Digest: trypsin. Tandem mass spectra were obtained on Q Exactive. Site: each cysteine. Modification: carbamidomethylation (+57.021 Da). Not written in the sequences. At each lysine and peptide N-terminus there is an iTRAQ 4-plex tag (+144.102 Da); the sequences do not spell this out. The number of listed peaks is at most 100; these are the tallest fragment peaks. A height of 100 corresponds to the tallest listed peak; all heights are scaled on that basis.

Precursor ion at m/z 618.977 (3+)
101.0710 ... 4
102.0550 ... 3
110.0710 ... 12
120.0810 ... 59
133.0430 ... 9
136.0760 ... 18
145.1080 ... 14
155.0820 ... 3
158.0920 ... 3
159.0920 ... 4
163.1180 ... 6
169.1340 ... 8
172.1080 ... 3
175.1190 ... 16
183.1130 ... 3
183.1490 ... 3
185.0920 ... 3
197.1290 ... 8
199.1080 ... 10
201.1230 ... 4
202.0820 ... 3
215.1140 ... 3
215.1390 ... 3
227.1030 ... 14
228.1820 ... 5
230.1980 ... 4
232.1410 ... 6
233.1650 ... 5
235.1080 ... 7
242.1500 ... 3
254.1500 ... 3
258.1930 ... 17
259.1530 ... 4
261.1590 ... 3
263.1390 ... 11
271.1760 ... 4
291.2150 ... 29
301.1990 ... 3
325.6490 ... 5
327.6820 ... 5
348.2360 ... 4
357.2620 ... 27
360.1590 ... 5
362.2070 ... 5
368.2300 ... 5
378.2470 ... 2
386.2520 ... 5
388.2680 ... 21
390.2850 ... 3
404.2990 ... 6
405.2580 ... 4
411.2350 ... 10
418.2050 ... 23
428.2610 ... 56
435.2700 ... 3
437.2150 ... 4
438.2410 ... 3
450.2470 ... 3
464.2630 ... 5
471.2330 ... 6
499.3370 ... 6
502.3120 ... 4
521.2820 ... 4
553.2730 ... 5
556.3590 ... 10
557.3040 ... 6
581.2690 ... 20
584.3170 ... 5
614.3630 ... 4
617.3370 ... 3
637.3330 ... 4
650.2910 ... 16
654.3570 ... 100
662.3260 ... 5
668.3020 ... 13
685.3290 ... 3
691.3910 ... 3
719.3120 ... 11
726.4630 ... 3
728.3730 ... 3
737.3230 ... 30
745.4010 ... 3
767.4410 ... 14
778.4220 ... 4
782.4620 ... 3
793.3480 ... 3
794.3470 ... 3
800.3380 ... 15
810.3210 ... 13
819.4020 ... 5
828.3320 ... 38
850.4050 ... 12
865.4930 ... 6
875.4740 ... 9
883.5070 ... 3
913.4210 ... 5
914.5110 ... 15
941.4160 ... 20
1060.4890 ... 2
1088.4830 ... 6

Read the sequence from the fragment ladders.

The uncharged mass of the precursor at m/z 618.977 (3+) is 1853.909 Da.

y series, C-terminal end first, starting from the mass of water plus a proton (19.018):
y1 175.1190: +156.1012 = R
y? 428.2610: +253.1420 = a gap that could be P + R
y? 557.3040: +129.0430 = E
y? 654.3570: +97.0530 = P
y? 767.4410: +113.0840 = L/I
y? 914.5110: +147.0700 = F
How far from the last y ion to MH+? 940.41 = an unassigned stretch

b fragments, read from the N-terminus, starting with one proton (1.007):
b1 232.1410: +231.1337 = S with the terminal +144.10
b? 418.2050: +186.0640 = a gap that could be W, or A + D, or E + G
b? 581.2690: +163.0640 = Y
b? 668.3020: +87.0330 = S
b? 828.3320: +160.0300 = C(+57.02)
b? 941.4160: +113.0840 = L/I
b? 1088.4830: +147.0670 = F

These singly charged ions give only part of the sequence: S[186.0640]YSCLFLPE[253.1420]R. L = Leu or Ile.

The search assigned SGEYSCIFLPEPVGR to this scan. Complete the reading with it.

The gap of 186.0640 is GE, calculated 186.064.
The gap of 253.1420 is PVG, calculated 253.143.
Calculated mass 1853.910 Da; observed 1853.909 Da.

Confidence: 0.99
What each peak is:
ion	m/z
Imm-E	102.0550
Imm-F	120.0810
Imm-C(cam)	133.0430
Imm-Y	136.0760
intact tag	145.1080
y1-NH3	158.0920
internal-PV-CO	169.1340
y1	175.1190
internal-PV	197.1290
internal-PE-CO	199.1080
y2-NH3	215.1140
internal-PE	227.1030
b1	232.1410
internal-IF-CO	233.1650
internal-PVG	254.1500
internal-IF	261.1590
y6++	327.6820
y4-NH3	411.2350
b3	418.2050
y4	428.2610
a4	553.2730
y5	557.3040
b4	581.2690
y6-NH3	637.3330
b5-H2O	650.2910
y6	654.3570
b5	668.3020
y7	767.4410
a6	800.3380
b6-H2O	810.3210
b6	828.3320
a7	913.4210
y8	914.5110
b7	941.4160
a8	1060.4890
b8	1088.4830